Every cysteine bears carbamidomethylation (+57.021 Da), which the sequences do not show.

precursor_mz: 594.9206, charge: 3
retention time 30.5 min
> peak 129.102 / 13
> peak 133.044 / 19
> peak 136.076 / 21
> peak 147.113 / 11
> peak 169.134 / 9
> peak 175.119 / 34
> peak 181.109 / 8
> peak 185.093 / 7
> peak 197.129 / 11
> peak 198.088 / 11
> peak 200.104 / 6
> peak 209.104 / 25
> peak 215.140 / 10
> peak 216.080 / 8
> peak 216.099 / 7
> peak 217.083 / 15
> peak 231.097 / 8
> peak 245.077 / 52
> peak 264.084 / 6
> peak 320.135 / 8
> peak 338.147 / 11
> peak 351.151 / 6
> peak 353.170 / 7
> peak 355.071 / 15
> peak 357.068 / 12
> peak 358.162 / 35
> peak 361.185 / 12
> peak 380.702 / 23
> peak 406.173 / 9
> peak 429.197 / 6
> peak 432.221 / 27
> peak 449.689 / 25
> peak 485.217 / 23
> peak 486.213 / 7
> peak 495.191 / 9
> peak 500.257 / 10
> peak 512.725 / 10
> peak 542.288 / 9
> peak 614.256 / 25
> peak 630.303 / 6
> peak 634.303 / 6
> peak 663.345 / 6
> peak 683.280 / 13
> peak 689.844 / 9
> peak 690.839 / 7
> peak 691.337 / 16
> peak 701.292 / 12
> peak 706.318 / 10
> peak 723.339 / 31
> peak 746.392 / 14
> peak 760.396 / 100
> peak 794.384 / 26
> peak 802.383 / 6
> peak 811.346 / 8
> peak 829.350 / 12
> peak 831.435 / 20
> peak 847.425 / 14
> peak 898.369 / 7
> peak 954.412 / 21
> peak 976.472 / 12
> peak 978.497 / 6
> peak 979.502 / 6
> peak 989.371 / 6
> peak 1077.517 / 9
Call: HAEFESQCAQYAADR
How sure: 0.99
Molecular formula: C74H107N23O27S; Precursor mass error: -1.6 ppm; Explained intensity: 40%; From protein: Neurobeachin (Nbea, Q9EPN1); Protein positions: 1990-2004
Assignments: y1 at 175.119; y3 at 361.185; y4 at 432.221; y6 at 723.339; y7 at 794.384; y8 at 954.412; b2 at 209.104; b3 at 338.147; b4 at 485.217; b5 at 614.256; b6 at 701.292; b6^2 at 351.151; b7 at 829.350; b8 at 989.371; b8^2 at 495.191; y6-NH3 at 706.318; y6-H2O^2 at 353.170; b3-H2O at 320.135; b6-H2O at 683.280; b7-H2O at 811.346; b7-H2O^2 at 406.173; a2 at 181.109; Imm-C(cam) at 133.044; Imm-Y at 136.076

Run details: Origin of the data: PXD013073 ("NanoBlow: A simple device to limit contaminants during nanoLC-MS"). Species of origin: Mus musculus. Recorded for this sample: material: brain tryptic digest; dose: 100 ng peptide injected. Digest: trypsin. Spectra from Q Exactive, fragmentation method HCD.